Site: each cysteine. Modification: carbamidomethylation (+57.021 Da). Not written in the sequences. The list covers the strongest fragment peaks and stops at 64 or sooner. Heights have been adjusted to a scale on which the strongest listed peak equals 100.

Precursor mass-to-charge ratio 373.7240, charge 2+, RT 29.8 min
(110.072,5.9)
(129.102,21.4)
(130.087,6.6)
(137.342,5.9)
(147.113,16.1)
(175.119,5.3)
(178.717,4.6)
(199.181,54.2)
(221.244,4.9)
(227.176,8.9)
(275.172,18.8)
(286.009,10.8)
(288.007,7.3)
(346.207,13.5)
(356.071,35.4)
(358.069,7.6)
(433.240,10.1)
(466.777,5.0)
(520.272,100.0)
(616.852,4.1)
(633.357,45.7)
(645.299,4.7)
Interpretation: LLSSAGAK
Chance of being right: 99%
Calculated monoisotopic mass: 745.4334 Da
Matched intensity: 74%
Protein: Cytochrome b-c1 complex subunit Rieske, mitochondrial (RIP1, P08067)
Residues: 65-72
Measured neutral mass: 745.433 Da
Cleavage: one end was not made by the enzyme
Interpreted peaks: 129.102 y1-H2O, 130.087 y1-NH3, 147.113 y1, 199.181 a2, 227.176 b2, 275.172 y3, 346.207 y4, 433.240 y5, 520.272 y6, 633.357 y7

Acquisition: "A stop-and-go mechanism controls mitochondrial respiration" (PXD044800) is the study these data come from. The specimen is from Saccharomyces cerevisiae. The sample: material: mitochondria. Enzyme used for proteolysis: trypsin. Instrument of acquisition: Orbitrap Exploris 480.